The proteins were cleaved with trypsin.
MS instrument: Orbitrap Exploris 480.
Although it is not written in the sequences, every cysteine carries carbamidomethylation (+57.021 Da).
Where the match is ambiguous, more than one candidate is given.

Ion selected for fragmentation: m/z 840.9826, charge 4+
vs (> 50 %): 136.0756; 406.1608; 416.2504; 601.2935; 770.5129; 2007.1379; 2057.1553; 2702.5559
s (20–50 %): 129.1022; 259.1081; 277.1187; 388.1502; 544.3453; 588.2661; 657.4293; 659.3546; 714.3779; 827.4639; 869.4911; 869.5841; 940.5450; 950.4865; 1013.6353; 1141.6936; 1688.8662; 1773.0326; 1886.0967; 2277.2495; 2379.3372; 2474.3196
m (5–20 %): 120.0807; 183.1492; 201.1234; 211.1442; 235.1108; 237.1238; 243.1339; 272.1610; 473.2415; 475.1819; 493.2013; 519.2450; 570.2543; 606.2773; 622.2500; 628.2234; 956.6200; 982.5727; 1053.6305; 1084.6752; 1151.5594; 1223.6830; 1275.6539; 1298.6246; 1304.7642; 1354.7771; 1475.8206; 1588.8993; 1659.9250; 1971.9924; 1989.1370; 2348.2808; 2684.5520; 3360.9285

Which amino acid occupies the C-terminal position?
Lysine, K.

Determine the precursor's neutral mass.
First m/z − 1.00728, then × 4: 3359.901 Da.

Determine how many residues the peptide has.
Length: 33 residues.

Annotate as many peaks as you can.
416.25 [y(4)] | 544.35 [y(5) +K] | 657.43 [y(6) +L] | 770.51 [y(7) +L] | 869.58 [y(8) +V] | 956.62 [y(9) +S] | 1013.64 [y(10) +G] | 1084.68 [y(11) +A] | 1141.69 [y(12) +G] | 1304.76 [y(13) +Y] | 1475.82 [y(15) +GN] | 2007.14 [y(20)] | 2379.34 [y(24)] | 2702.56 [y(27) +PLI] | 659.35 [b(6)] | 869.49 [b(8) +PL] | 982.57 [b(9) +I] | 1354.78 [b(13)] | 1588.90 [b(15) +PH] | 1659.93 [b(16) +A] | 1886.10 [b(18) +IL] | 2057.16 [b(20) +GN] | 2277.25 [b(22) +YG] | 2348.28 [b(23) +A] | 129.10 [y(1)-H2O] | 1989.14 [y(20)-H2O] | 2684.55 [y(27)-H2O] | 1223.68 [b(12)-H2O] | 2474.32 [b(25)-H2O] | 3360.93 [parent] | 183.15 [int(PL-CO)] | 211.14 [int(PL)] | 272.16 [int(IGT)] | 136.08 [immonium Y]

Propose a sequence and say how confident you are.
1. KNMVSVPLIGTTIPHAILGNYGAGSVLLKPATK (very strong)